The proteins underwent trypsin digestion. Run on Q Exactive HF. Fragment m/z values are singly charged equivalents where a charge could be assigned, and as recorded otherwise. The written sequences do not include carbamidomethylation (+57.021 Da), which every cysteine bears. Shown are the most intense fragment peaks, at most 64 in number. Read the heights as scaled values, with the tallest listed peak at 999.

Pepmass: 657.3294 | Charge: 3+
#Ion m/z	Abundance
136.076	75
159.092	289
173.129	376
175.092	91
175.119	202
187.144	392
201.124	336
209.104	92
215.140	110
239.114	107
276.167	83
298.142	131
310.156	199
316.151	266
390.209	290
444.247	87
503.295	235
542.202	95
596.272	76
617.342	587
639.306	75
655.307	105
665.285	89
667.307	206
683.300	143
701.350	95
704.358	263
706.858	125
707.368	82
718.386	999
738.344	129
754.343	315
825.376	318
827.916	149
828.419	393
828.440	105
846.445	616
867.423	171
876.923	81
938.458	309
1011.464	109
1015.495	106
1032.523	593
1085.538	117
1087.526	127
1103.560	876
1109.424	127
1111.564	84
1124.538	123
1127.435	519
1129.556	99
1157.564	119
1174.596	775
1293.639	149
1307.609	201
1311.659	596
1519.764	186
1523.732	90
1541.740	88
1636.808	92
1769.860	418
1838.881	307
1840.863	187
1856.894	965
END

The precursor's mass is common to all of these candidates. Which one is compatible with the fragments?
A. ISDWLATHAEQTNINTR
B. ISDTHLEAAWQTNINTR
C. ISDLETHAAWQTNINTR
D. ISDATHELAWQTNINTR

(C)
Counting the matched b and y ions gives 13 for A, 18 for B, 21 for C and 18 for D.

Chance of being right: 0.99
Identified fragments: 718.386 y(6), 1856.894 y(16), 1103.560 y(9), 1174.596 y(10), 846.445 y(7), 1311.659 y(11), 1032.523 y(8), 617.342 y(5), 1769.860 y(15), 173.129 a(2), 201.124 b(2), 938.458 b(9), 1838.881 y(16)-H2O, 390.209 y(3), 159.092 Imm-W, 316.151 b(3), 503.295 y(4), 175.119 y(1), 867.423 b(8), 827.916 y(14) 2+, 1293.639 y(11)-H2O, 298.142 b(3)-H2O, 706.858 y(12) 2+, 1124.538 b(10), 1157.564 y(10)-NH3, 239.114 TH internal, 1015.495 y(8)-NH3, 828.440 y(7)-H2O, 209.104 HA internal, 1636.808 y(14)-H2O, 1523.732 y(13)-H2O, 1541.740 y(13), 276.167 y(2), 876.923 y(15)-NH3 2+